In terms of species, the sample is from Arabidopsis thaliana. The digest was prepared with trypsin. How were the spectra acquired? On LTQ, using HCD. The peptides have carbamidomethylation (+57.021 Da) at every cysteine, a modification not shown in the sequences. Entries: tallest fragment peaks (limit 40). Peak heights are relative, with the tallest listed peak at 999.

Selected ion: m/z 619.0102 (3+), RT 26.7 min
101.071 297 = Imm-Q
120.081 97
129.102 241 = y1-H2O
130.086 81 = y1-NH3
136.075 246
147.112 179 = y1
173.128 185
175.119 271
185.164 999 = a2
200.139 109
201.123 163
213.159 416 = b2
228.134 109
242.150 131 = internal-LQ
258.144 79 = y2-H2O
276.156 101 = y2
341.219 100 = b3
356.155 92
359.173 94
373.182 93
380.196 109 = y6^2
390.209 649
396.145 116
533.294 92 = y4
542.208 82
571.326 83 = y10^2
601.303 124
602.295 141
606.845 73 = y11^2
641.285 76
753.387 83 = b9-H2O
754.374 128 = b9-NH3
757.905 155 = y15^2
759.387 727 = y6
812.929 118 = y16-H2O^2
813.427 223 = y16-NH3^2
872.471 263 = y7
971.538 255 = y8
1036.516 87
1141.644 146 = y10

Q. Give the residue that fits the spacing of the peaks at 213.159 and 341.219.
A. Observed difference: 128.060. Matching residue: glutamine (Q). Residue mass: 128.059.

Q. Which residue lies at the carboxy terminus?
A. The residue is lysine (K).

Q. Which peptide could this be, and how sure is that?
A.
1. VLQGSGTAGIVLPEKEEK 99%

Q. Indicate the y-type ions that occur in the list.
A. y1, y2, y4, y6, y7, y8, y10, y11 and y15.